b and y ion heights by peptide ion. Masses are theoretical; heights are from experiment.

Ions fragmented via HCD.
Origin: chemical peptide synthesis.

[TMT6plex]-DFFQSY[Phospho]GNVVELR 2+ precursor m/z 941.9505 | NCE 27
175.119 / 0.34 <y1>, 288.203 / 0.44 <y2>, 345.197 / 1.00 <b1>,
417.246 / 0.16 <y3>, 492.266 / 0.21 <b2>, 516.314 / 0.14 <y4>,
639.334 / 0.21 <b3>, 767.393 / 0.19 <b4>, 786.447 / 0.07 <y7>,
854.425 / 0.07 <b5>, 1116.509 / 0.09 <y9>, 1367.587 / 0.08 <b9>,
1391.635 / 0.08 <y11>, 1466.656 / 0.10 <b10>, 1538.704 / 0.28 <y12>,
1595.698 / 0.11 <b11>

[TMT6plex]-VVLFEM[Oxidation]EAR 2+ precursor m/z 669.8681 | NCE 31
175.119 / 0.31 <y1>, 246.156 / 1.00 <y2>, 329.239 / 0.71 <b1>,
375.199 / 0.03 <y3>, 428.307 / 0.42 <b2>, 522.234 / 0.14 <y4>,
541.391 / 0.41 <b3>, 651.277 / 0.03 <y5>, 688.460 / 0.31 <b4>,
798.345 / 0.13 <y6>, 817.502 / 0.65 <b5>, 911.429 / 0.17 <y7>,
964.538 / 0.12 <b6>, 1010.498 / 0.45 <y8>, 1093.580 / 0.35 <b7>,
1164.617 / 0.12 <b8>

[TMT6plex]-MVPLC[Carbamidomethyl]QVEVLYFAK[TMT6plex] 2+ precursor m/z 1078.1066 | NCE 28
361.211 / 0.28 <b1>, 376.276 / 0.14 <y1>, 447.313 / 0.12 <y2>,
460.279 / 1.00 <b2>, 557.332 / 0.04 <b3>, 594.381 / 0.15 <y3>,
670.416 / 0.08 <b4>, 757.445 / 0.14 <y4>, 830.447 / 0.06 <b5>,
848.471 / 0.15 <y12++>, 870.529 / 0.16 <y5>, 898.005 / 0.09 <y13++>,
958.505 / 0.05 <b6>, 969.597 / 0.08 <y6>, 1057.574 / 0.08 <b7>,
1098.640 / 0.10 <y7>, 1186.616 / 0.06 <b8>, 1197.708 / 0.05 <y8>,
1285.685 / 0.11 <b9>, 1325.767 / 0.05 <y9>, 1398.769 / 0.07 <b10>,
1485.797 / 0.06 <y10>, 1695.934 / 0.40 <y12>

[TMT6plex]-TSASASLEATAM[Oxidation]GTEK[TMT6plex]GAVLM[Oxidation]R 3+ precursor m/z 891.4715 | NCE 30
175.119 / 1.00 <y1>, 331.218 / 1.00 <b1>, 510.315 / 1.00 <y7++>,
647.356 / 0.50 <b5>, 734.388 / 0.50 <b6>, 847.472 / 1.00 <b7>,
976.515 / 1.00 <b8>, 1047.552 / 0.50 <b9>, 1119.588 / 0.50 <b19++>,
1148.600 / 0.50 <b10>, 1249.648 / 0.50 <b21++>

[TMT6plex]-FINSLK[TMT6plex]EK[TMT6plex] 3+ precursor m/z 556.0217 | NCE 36
376.276 / 0.86 <y1>, 377.239 / 0.66 <b1>, 431.792 / 0.18 <y3++>,
488.334 / 0.19 <y4++>, 490.323 / 0.36 <b2>, 505.318 / 0.38 <y2>,
531.850 / 0.22 <y5++>, 581.373 / 0.31 <b6++>, 588.871 / 0.65 <y6++>,
604.366 / 0.23 <b3>, 645.413 / 1.00 <y7++>, 691.398 / 0.20 <b4>,
804.482 / 0.20 <b5>, 862.576 / 0.18 <y3>, 975.660 / 0.07 <y4>,
1062.692 / 0.08 <y5>, 1176.735 / 0.09 <y6>

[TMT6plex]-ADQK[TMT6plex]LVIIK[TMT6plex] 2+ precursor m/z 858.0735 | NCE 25
376.276 / 0.41 <y1>, 416.234 / 0.30 <b2>, 489.360 / 0.23 <y2>,
544.293 / 0.05 <b3>, 602.444 / 0.22 <y3>, 613.897 / 0.13 <b7++>,
650.460 / 1.00 <y7++>, 670.439 / 0.32 <b8++>, 701.512 / 0.04 <y4>,
707.974 / 0.08 <y8++>, 814.596 / 0.04 <y5>, 901.551 / 0.08 <b4>,
1014.635 / 0.10 <b5>, 1113.703 / 0.25 <b6>, 1226.787 / 0.22 <b7>,
1299.913 / 0.25 <y7>, 1339.871 / 0.29 <b8>

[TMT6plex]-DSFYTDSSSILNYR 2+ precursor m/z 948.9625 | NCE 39
175.119 / 0.62 <y1>, 338.182 / 0.24 <y2>, 345.197 / 1.00 <b1>,
432.229 / 0.66 <b2>, 452.225 / 0.16 <y3>, 565.309 / 0.16 <y4>,
579.298 / 0.65 <b3>, 678.393 / 0.09 <y5>, 742.361 / 0.42 <b4>,
765.425 / 0.08 <y6>, 843.409 / 0.14 <b5>, 852.457 / 0.09 <y7>,
939.489 / 0.91 <y8>, 958.436 / 0.49 <b6>, 1045.468 / 0.09 <b7>,
1054.516 / 0.13 <y9>, 1132.500 / 0.07 <b8>, 1155.564 / 0.16 <y10>,
1219.532 / 0.17 <b9>, 1318.627 / 0.11 <y11>, 1332.616 / 0.04 <b10>,
1445.700 / 0.02 <b11>, 1465.696 / 0.07 <y12>, 1552.728 / 0.12 <y13>,
1559.743 / 0.01 <b12>

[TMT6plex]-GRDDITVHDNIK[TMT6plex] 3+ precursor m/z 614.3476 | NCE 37
222.150 / 0.03 <b2++>, 279.664 / 0.19 <b3++>, 337.177 / 0.88 <b4++>,
376.276 / 0.80 <y1>, 393.719 / 0.08 <b5++>, 428.248 / 0.62 <y5++>,
443.293 / 0.07 <b2>, 444.243 / 0.30 <b6++>, 477.782 / 0.05 <y6++>,
489.360 / 0.32 <y2>, 493.777 / 0.25 <b7++>, 528.306 / 0.04 <y7++>,
558.320 / 0.15 <b3>, 562.307 / 0.30 <b8++>, 584.848 / 0.06 <y8++>,
603.403 / 0.90 <y3>, 619.820 / 0.70 <b9++>, 642.361 / 0.04 <y9++>,
673.347 / 0.32 <b4>, 676.841 / 0.35 <b10++>, 718.430 / 1.00 <y4>,
733.383 / 0.06 <b11++>, 786.431 / 0.08 <b5>, 855.489 / 0.42 <y5>,
887.478 / 0.21 <b6>, 954.557 / 0.08 <y6>, 986.547 / 0.30 <b7>,
1055.605 / 0.03 <y7>, 1123.606 / 0.03 <b8>, 1168.689 / 0.08 <y8>,
1283.716 / 0.03 <y9>

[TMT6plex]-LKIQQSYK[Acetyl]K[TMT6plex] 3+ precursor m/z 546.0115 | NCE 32
273.694 / 0.01 <y2++>, 355.226 / 0.02 <y3++>, 376.276 / 0.09 <y1>,
471.349 / 0.07 <b2>, 546.381 / 1.00 <y2>, 584.433 / 0.03 <b3>,
709.445 / 0.03 <y3>, 712.492 / 0.02 <b4>, 796.477 / 0.04 <y4>,
924.535 / 0.01 <y5>

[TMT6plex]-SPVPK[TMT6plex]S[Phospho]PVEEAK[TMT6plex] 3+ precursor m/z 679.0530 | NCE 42
317.202 / 1.00 <b1>, 376.276 / 0.46 <y1>, 414.255 / 0.07 <b2>,
447.313 / 0.44 <y2>, 484.321 / 0.26 <b5++>, 513.323 / 0.75 <b3>,
576.355 / 0.25 <y3>, 705.398 / 0.30 <y4>, 804.466 / 0.07 <y5>,
901.519 / 0.38 <y6>

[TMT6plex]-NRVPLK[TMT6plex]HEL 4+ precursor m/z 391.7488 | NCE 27
132.102 / 0.04 <y1>, 250.661 / 0.04 <b2++>, 261.145 / 0.01 <y2>,
300.195 / 0.02 <b3++>, 389.597 / 0.51 <b6+++>, 398.203 / 0.03 <y3>,
405.263 / 0.01 <b5++>, 435.284 / 1.00 <b7+++>, 478.298 / 0.18 <b8+++>,
483.303 / 0.05 <y6++>, 583.892 / 0.03 <b6++>

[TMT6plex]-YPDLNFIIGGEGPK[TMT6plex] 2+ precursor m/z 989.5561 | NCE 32
376.276 / 0.10 <y1>, 393.234 / 1.00 <b1>, 473.328 / 0.27 <y2>,
490.286 / 0.02 <b2>, 530.350 / 0.64 <y3>, 605.313 / 0.63 <b3>,
659.393 / 0.09 <y4>, 716.414 / 0.18 <y5>, 718.397 / 0.11 <b4>,
773.435 / 0.67 <y6>, 793.443 / 0.07 <y13++>, 832.440 / 0.18 <b5>,
886.520 / 0.44 <y7>, 979.509 / 0.22 <b6>, 999.604 / 0.18 <y8>,
1092.593 / 0.24 <b7>, 1146.672 / 0.10 <y9>, 1205.677 / 0.16 <b8>,
1260.715 / 0.10 <y10>, 1262.698 / 0.04 <b9>, 1319.720 / 0.03 <b10>,
1373.799 / 0.18 <y11>, 1448.762 / 0.11 <b11>, 1488.826 / 0.02 <y12>,
1505.784 / 0.04 <b12>, 1585.879 / 0.30 <y13>

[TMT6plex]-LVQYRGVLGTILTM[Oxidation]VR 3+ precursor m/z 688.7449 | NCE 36
175.119 / 1.00 <y1>, 343.254 / 0.50 <b1>, 442.323 / 0.50 <b2>,
445.276 / 0.33 <b5++>, 570.381 / 0.33 <b3>, 635.354 / 0.17 <y5>,
658.898 / 0.67 <b10++>, 715.440 / 1.00 <b11++>, 771.982 / 0.83 <b12++>,
822.506 / 0.67 <b13++>, 861.490 / 0.17 <y15++>, 906.508 / 0.33 <y8>